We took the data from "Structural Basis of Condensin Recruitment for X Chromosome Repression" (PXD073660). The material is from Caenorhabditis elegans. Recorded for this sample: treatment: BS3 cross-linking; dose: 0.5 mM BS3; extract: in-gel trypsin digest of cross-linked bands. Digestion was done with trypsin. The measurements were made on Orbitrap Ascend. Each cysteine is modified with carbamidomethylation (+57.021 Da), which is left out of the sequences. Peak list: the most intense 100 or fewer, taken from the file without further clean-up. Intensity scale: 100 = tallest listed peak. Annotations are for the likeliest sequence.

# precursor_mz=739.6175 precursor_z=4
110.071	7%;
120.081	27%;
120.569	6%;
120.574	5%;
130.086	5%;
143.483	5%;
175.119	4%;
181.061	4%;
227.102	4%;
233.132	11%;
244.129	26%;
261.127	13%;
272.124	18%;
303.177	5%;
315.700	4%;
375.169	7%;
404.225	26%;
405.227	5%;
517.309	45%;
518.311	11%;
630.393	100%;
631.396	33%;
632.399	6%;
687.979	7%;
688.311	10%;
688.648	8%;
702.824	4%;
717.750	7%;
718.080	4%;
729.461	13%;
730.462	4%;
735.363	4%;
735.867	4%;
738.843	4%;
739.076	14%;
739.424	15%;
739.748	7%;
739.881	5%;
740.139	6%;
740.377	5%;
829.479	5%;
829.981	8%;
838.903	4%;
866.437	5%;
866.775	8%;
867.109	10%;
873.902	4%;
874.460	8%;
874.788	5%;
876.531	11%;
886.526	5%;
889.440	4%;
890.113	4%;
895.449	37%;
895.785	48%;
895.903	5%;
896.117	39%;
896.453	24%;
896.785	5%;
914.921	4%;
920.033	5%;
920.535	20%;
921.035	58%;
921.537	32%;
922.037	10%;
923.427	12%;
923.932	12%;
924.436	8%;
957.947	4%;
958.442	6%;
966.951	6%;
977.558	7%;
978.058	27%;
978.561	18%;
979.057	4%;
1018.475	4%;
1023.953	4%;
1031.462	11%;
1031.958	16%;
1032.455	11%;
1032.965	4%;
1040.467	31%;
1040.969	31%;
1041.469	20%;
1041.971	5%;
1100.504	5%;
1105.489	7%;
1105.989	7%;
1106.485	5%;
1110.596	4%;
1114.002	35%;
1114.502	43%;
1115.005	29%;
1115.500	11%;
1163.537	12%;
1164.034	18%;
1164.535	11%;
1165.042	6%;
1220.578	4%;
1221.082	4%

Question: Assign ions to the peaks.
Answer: y1 +R = 175.119; y2 +Q = 303.177; y3 +T = 404.225; y4 +L = 517.309; y5 +I = 630.393; y5^2+ = 315.700; y6 +V = 729.461; y7 +F = 876.531; y9 +SM(ox) = 1110.596; y23^3+ = 866.437; y24^3+ +S = 895.449; b2 +(me2)-NE = 272.124; b16^2+ = 873.902; b17^2+ +V = 923.427; b18^2+ +S = 966.951; b19^2+ +M(ox) = 1040.467; b20^2+ +F = 1114.002; b21^2+ +V = 1163.537; b17-NH3^2+ = 914.921; b18-H2O^2+ = 957.947; b18-NH3^2+ = 958.442; b19-H2O^2+ = 1031.462; b19-NH3^2+ = 1031.958; b20-NH3^2+ = 1105.489; a2 = 244.129; prec-NH3^4+ = 735.363; immonium H = 110.071; immonium F = 120.081; y3 isotope = 405.227; y4 isotope = 518.311; y5 isotope = 631.396; y5 2nd isotope = 632.399; y6 isotope = 730.462; y23^3+ isotope = 866.775; y23^3+ 2nd isotope = 867.109; y24^3+ isotope = 895.785; y24^3+ 2nd isotope = 896.117; y24^3+ 3rd isotope = 896.453; b17^2+ isotope = 923.932; b17^2+ 2nd isotope = 924.436; b19-NH3^2+ isotope = 1032.455; b19-NH3^2+ 2nd isotope = 1032.965; b19^2+ isotope = 1040.969; b19^2+ 2nd isotope = 1041.469; b19^2+ 3rd isotope = 1041.971; b20-NH3^2+ isotope = 1105.989; b20-NH3^2+ 2nd isotope = 1106.485; b20^2+ isotope = 1114.502; b20^2+ 2nd isotope = 1115.005; b20^2+ 3rd isotope = 1115.500; b21^2+ isotope = 1164.034; b21^2+ 2nd isotope = 1164.535; b21^2+ 3rd isotope = 1165.042

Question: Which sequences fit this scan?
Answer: (me2)-NESGEDHSVDVELVHAVSM(ox)FVILTQR (strong, 90%)